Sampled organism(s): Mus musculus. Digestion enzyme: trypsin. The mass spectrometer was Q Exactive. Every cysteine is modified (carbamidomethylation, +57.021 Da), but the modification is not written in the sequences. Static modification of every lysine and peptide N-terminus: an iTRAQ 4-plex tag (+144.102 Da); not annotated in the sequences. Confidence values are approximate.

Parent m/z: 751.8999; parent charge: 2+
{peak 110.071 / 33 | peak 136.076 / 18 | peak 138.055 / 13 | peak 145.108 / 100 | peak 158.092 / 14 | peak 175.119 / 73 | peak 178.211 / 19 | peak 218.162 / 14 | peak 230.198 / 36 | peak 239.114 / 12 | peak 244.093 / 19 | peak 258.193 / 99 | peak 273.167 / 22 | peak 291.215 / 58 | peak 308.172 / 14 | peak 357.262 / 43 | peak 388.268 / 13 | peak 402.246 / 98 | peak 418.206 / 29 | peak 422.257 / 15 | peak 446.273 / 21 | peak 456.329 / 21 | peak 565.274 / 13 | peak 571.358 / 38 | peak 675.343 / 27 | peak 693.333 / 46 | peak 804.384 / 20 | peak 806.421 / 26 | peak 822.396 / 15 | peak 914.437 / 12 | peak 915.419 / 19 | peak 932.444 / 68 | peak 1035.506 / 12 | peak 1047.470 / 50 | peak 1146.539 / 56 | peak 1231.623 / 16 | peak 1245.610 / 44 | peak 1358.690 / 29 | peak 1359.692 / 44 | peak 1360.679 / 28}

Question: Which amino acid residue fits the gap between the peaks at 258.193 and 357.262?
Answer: Difference 99.069, in line with valine (V) (residue mass 99.068).

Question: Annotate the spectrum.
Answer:
  175.119 y1
  402.246 y3
  675.343 y6
  804.384 y7
  932.444 y8
  1047.470 y9
  1146.539 y10
  1245.610 y11
  258.193 b1
  357.262 b2
  456.329 b3
  571.358 b4
  158.092 y1-NH3
  914.437 y8-H2O
  915.419 y8-NH3
  230.198 a1
  244.093 int(DQ)
  145.108 whole tag

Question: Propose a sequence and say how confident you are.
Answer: LVVDQESADQVR 0.99

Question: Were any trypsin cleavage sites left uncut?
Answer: No missed sites.

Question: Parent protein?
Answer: Dynein, axonemal, heavy chain 6 (Dnah6, E9Q0B6), residues 2729 to 2740.

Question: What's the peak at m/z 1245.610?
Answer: The peak at m/z 1245.610 is the ion y11, which here means the last 11 residues (VVDQESADQVR), charge 1+.